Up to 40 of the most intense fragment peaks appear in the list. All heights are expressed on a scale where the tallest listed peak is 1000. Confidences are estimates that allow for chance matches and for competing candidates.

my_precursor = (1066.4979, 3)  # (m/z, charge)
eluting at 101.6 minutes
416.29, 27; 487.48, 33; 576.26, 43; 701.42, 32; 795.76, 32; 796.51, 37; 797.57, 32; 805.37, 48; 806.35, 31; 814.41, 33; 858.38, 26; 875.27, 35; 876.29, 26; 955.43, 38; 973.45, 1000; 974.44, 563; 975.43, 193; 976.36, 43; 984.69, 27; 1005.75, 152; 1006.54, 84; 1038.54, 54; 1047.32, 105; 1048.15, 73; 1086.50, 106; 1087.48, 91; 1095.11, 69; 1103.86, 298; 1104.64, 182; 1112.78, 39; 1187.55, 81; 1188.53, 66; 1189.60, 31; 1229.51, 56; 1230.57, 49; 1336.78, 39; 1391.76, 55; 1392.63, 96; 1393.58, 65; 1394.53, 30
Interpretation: NFPPSQDASGDLYTTSSQLTLPATQC[Carbamidomethyl]PDGK isolated at M+1 (low, 50%) or N[Deamidated]FPPSQDASGDLYTTSSQLTLPATQC[Carbamidomethyl]PDGK (very low, 20%) or NFPPSQ[Deamidated]DASGDLYTTSSQLTLPATQC[Carbamidomethyl]PDGK (very low, 10%) or anything else (very low, 20%)
Annotation for the first candidate: 416.29 y4, 576.26 y5, 805.37 y7, 806.35 y7 13C, 858.38 y8-H2O, 955.43 y9-H2O, 973.45 y9, 974.44 y9 13C, 984.69 y18++, 1005.75 b19++, 1047.32 b20-H2O++, 1086.50 y10, 1087.48 y10 13C, 1103.86 b21-H2O++, 1112.78 b21++, 1187.55 y11, 1188.53 y11 13C, 1229.51 b12, 1230.57 b12 13C, 1392.63 b13, 1393.58 b13 13C

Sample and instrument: The biological material was derived from Homo sapiens. Experimental condition: method: Orbitrap Fusion Lumos, trypsin digest, CID. The proteins had been digested by trypsin. For these spectra the fragmentation method was CID. Fragment m/z values are accurate only to about 0.5.